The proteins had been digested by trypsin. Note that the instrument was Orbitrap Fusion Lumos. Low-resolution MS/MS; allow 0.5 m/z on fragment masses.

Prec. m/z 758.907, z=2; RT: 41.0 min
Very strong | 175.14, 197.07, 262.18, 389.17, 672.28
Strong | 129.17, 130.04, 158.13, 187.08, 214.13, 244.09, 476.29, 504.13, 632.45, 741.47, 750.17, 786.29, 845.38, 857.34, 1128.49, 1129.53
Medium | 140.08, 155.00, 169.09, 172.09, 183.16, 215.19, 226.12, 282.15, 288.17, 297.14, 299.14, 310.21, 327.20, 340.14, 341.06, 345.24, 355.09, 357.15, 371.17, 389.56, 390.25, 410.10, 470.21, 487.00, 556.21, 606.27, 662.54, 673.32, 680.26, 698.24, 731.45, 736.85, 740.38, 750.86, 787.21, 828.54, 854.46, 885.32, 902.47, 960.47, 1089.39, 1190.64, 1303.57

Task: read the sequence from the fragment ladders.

Precursor record: m/z 758.907 | charge 2+ | neutral mass 1515.799 Da.

The y series is read from the C-terminus and starts from water plus a proton (19.018):
y1 175.14: +156.12 = R
y2 288.17: +113.03 = L/I
y3 389.17: +101.00 = T
y4 504.13: +114.96 = D
y5 632.45: +128.32 = K/Q
y6 731.45: +99.00 = V
y7 845.38: +113.93 = N
y8 960.47: +115.09 = D
y9 1089.39: +128.92 = E
y10 1190.64: +101.25 = T
y11 1303.57: +112.93 = L/I
End of the y ladder to MH+: 213.24 = possibly G + R, or N + V

b ladder from the N-terminus, baseline proton = 1.007:
b2 214.13: +213.12 = possibly G + R, or N + V
b3 327.20: +113.07 = L/I
b? 672.28: +345.08 = a stretch of undetermined residues
b? 786.29: +114.01 = N
b? 885.32: +99.03 = V
b? 1128.49: +243.17 = possibly D + K/Q, or E + N, or G + W, or R + S
Between the last b ion and the whole peptide (MH+ - H2O): 370.31 = a stretch of undetermined residues

Result: (213.12 Da)LTEDNV(K/Q)DTLR, incomplete where a mass is shown. L is written for L/I.

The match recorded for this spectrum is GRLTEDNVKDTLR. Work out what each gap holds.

213.12 = GR (calculated 213.123)
Calculated mass 1515.801 Da; observed 1515.799 Da.

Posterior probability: 0.99
Fragment matches: 175.14 is y1 | 288.17 is y2 | 389.17 is y3 | 504.13 is y4 | 632.45 is y5 | 731.45 is y6 | 845.38 is y7 | 960.47 is y8 | 1089.39 is y9 | 1190.64 is y10 | 1303.57 is y11 | 214.13 is b2 | 327.20 is b3 | 672.28 is b6 | 786.29 is b7 | 885.32 is b8 | 1128.49 is b10 | 158.13 is y1-NH3 | 371.17 is y3-H2O | 197.07 is b2-NH3 | 310.21 is b3-NH3 | 410.10 is b4-H2O | 299.14 is a3 | 750.17 is prec-H2O++ | 673.32 is b6 13C | 787.21 is b7 13C | 1129.53 is b10 13C